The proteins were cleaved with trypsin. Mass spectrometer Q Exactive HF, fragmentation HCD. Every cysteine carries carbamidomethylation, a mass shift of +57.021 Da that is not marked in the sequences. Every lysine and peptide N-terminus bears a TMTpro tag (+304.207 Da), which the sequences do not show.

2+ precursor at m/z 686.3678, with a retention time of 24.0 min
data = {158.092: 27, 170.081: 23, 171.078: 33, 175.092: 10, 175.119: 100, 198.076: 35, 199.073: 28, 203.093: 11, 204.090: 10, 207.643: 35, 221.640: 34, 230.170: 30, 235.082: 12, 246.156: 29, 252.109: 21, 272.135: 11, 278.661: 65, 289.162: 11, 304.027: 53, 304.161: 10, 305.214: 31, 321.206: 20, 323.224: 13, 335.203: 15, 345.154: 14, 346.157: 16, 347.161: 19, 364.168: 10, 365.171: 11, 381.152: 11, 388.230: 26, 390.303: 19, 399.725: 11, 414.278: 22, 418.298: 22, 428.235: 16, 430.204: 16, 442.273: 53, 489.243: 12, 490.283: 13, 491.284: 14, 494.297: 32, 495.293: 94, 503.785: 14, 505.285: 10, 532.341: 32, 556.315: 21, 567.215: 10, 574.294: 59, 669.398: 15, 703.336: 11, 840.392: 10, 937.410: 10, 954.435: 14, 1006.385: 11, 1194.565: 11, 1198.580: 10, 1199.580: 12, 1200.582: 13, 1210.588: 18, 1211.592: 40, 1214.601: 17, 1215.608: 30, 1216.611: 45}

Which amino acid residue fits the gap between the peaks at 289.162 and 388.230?
The distance between the peaks is 99.068, which fits the residue mass of valine (V), 99.068.

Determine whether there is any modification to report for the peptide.
The answer is no.

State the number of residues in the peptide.
Number of residues: 9.

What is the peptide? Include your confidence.
INHEGEVNR - 99%

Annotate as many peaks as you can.
y1+: 175.119
y5+: 574.294
b2+: 532.341
whole tag: 305.214
y1-NH3+: 158.092
y3+: 388.230
b1+: 418.298
a1+: 390.303
b5++: 428.235
b3+: 669.398
y8+: 954.435
y2-NH3+: 272.135
b4++: 399.725
y2+: 289.162
y6+: 703.336
int. NHE: 381.152
y7+: 840.392
y8-NH3+: 937.410

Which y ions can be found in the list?
y1, y2, y3, y5, y6, y7 and y8.

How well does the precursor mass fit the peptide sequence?
By calculation the m/z is 686.3686, which means an error of -1.2 ppm.